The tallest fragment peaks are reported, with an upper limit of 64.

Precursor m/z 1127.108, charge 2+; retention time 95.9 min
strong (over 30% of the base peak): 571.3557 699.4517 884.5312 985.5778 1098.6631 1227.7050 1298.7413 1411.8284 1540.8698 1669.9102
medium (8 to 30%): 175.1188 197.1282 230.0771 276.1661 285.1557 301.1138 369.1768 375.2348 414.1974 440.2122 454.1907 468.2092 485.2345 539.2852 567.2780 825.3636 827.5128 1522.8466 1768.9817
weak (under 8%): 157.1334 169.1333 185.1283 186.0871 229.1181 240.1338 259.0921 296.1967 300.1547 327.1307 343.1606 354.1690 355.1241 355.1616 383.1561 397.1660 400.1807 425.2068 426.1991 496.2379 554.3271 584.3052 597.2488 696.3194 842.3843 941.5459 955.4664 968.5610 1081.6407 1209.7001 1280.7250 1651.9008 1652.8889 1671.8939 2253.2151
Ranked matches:
1. ALDNAVEELAEITGQKPVVTR 0.99
Mods: none
Molecular formula: C97H165N27O34
Monoisotopic mass: 2252.2012 Da
Share of listed intensity explained: 89%
Bond coverage: 18 of 20
Source protein: Large ribosomal subunit protein uL5 (rplE, A0A0B6ANK8)
Residues: 49-69
Labelled peaks: 175.12 y1, 276.17 y2, 375.23 y3, 571.36 y5, 699.45 y6, 827.51 y7, 884.53 y8, 985.58 y9, 1098.66 y10, 1227.71 y11, 1298.74 y12, 1411.83 y13, 1540.87 y14, 1669.91 y15, 1768.98 y16, 185.13 b2, 300.15 b3, 414.20 b4, 485.23 b5, 584.31 b6, 842.38 b8, 955.47 b9, 554.33 y5-17, 1081.64 y10-17, 1209.70 y11-18, 1280.73 y12-18, 1522.85 y14-18, 1651.90 y15-18, 1652.89 y15-17, 468.21 b5-17, 567.28 b6-17, 696.32 b7-17, 825.36 b8-17, 157.13 a2, 2253.22 prec, 169.13 int PV-28, 186.09 int NA, 197.13 int PV, 229.12 int LD, 230.08 int DN, 259.09 int EE, 285.16 int NAV, 296.20 int PVV, 301.11 int DNA, 343.16 int LDN, 400.18 int DNAV

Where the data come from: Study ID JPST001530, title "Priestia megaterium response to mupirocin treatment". Source species: Priestia megaterium NBRC 15308 = ATCC 14581. Recorded for this sample: strain: NBRC 15308 (ATCC 14581). Enzymatic digestion was performed using trypsin. The instrument used was Q Exactive.